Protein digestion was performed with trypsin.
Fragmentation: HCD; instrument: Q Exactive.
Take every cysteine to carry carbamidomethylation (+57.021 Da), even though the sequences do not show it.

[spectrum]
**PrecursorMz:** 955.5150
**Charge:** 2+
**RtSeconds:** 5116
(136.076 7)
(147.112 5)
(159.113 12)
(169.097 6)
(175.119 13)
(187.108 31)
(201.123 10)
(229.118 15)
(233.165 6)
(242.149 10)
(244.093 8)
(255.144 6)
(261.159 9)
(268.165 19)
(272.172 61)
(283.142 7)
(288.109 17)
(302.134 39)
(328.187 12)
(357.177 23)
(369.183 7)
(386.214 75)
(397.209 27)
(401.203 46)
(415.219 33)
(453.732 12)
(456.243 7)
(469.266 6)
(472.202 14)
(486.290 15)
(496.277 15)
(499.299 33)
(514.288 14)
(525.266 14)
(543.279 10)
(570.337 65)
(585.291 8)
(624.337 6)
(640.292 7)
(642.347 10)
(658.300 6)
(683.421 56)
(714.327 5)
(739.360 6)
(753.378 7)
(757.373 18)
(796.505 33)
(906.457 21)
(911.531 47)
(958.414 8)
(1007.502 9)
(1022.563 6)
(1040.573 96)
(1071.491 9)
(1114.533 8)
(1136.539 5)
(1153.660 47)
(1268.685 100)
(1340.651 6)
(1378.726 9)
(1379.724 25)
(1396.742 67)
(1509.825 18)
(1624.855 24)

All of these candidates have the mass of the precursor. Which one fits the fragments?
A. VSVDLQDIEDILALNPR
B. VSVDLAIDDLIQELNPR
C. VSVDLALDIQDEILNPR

Candidate A. b and y ions matched in the spectrum: 20 for A, 10 for B and 10 for C.

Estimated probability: 99%
Peak labels: 175.119 y1, 272.172 y2, 386.214 y3, 499.299 y4, 570.337 y5, 683.421 y6, 796.505 y7, 911.531 y8, 1040.573 y9, 1153.660 y10, 1268.685 y11, 1396.742 y12, 1509.825 y13, 1624.855 y14, 187.108 b2, 401.203 b4, 514.288 b5, 642.347 b6, 757.373 b7, 1114.533 b10, 255.144 y2-NH3, 1022.563 y9-H2O, 1378.726 y12-H2O, 1379.724 y12-NH3, 169.097 b2-H2O, 268.165 b3-H2O, 496.277 b5-H2O, 624.337 b6-H2O, 739.360 b7-H2O, 159.113 a2, 486.290 a5, 201.123 DL-CO internal, 229.118 DL internal, 242.149 LQ internal, 244.093 QD internal, 302.134 SVD internal, 328.187 VDL internal, 357.177 DLQ internal, 415.219 SVDL internal, 456.243 VDLQ internal, 472.202 DLQD internal